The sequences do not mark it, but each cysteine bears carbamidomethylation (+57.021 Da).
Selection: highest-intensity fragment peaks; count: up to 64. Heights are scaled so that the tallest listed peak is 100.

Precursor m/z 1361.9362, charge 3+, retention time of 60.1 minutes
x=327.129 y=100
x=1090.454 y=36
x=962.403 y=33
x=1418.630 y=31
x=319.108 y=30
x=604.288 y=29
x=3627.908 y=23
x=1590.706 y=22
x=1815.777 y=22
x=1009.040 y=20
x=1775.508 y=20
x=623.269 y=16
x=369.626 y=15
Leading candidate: CASPNDFIFYNQLEGGNGSVVHSGDNLTGAGEGDDENVK
How sure: 0.60
Lower-ranked matches: nothing close
Fragment ions: 319.108: b3, 327.129: int(PND), 604.288: y5, 962.403: y9, 1090.454: y11, 1418.630: y14, 1590.706: y16

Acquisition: Proteomics-type runs of Bacillus samples. The sample: organism: Bacillus sp. Protease: trypsin.